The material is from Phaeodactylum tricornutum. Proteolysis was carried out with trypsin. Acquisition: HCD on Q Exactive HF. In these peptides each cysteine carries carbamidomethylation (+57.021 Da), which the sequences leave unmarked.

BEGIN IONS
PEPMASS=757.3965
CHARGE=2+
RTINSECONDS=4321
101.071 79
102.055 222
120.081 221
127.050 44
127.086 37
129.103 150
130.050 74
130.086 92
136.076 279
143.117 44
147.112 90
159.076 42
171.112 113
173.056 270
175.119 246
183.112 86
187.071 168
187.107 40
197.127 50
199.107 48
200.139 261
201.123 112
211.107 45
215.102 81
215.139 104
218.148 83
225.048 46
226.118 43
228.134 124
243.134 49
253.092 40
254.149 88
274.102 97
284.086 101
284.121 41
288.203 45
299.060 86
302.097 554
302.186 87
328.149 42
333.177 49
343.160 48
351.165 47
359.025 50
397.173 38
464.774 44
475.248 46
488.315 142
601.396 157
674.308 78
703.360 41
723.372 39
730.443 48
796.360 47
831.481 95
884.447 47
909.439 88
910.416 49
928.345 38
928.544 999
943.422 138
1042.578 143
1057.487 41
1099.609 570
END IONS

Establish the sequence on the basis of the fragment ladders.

Charge 2+ and m/z 757.3965 put the neutral mass of the precursor at 1512.778 Da.

Starting from water plus a proton (19.018), the y series reads from the C-terminus:
y1 175.119: +156.101 = R
y2 288.203: +113.084 = L/I
y4 488.315: +200.112 = a mass that would fit L/I + S, or T + V
y5 601.396: +113.081 = L/I
y6 730.443: +129.047 = E
y7 831.481: +101.038 = T
y8 928.544: +97.063 = P
y9 1042.578: +114.034 = N
y10 1099.609: +57.031 = G
From the last y ion to the whole peptide (MH+): 414.18 = a gap, left open

b ladder (N-terminus first), start = proton (1.007):
b2 173.056: +172.049 = a mass that would fit D + G
b3 302.097: +129.041 = E

Across the two ladders, b 302.097 to the complement of y 1099.609: 113.09 = L/I

Together the steps give <gap 172.049>ELGNPTEL<gap 200.112>LR, with each open stretch written as its mass. L is written for L/I.

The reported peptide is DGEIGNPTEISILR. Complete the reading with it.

DG accounts for the 172.049 gap (calc. 172.048).
SI accounts for the 200.112 gap (calc. 200.116).
Whole peptide: calculated 1512.778 Da, measured 1512.778.

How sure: high
Annotation: 102.055 imm. E; 143.117 internal IG-CO; 159.076 internal GE-CO; 171.112 internal IG; 173.056 b2; 175.119 y1; 183.112 internal IS-H2O; 187.071 internal GE; 199.107 internal PT; 201.123 internal IS; 215.139 internal EI-CO; 243.134 internal EI; 274.102 a3; 284.086 b3-H2O; 288.203 y2; 302.097 b3; 328.149 internal PTE; 397.173 b4-H2O; 464.774 y8++; 488.315 y4; 601.396 y5; 730.443 y6; 831.481 y7; 928.544 y8; 1042.578 y9; 1099.609 y10